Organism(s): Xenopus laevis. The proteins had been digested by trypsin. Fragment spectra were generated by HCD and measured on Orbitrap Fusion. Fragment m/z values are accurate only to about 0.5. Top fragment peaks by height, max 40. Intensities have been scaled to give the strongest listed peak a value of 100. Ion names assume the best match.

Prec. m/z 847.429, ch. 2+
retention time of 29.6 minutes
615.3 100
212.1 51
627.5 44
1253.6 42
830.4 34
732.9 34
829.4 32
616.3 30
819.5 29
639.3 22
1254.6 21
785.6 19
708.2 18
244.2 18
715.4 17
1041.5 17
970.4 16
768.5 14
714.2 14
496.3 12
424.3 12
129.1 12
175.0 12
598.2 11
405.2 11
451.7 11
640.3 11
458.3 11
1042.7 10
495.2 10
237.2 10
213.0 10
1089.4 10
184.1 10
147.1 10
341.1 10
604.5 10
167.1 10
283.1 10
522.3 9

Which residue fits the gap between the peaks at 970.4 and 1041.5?
They sit 71.1 apart, and that matches alanine (A) (residue mass 71.0).

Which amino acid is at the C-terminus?
Lysine (K)

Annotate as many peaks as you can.
y_1-H2O (129.1) | y_1 (147.1) | b_3-H2O (212.1) | y_4 (405.2) | b_5-NH3 (424.3) | y_6-NH3 (598.2) | y_6 (615.3) | y_6 isotope (616.3) | y_13++ (627.5) | y_15++ (732.9) | y_16++ (768.5) | y_8 (785.6) | y_10 (970.4) | y_11 (1041.5) | y_11 isotope (1042.7) | y_13 (1253.6) | y_13 isotope (1254.6)

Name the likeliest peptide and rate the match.
ASAPNPDAGQAVPLSNGK
Reliability: firm

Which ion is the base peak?
m/z 615.3 corresponds to y_6, i.e. the last 6 residues (PLSNGK), charge 1+.

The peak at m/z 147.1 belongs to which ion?
m/z 147.1 represents y_1, namely the last residue (K), charge 1+.

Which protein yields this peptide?
Multivesicular body subunit 12A (mvb12a, Q7ZYJ7), residues 179 to 196; the same sequence is also encoded elsewhere (other genes: 1).

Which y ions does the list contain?
y1, y4, y6, y8, y10, y11, y13, y15 and y16.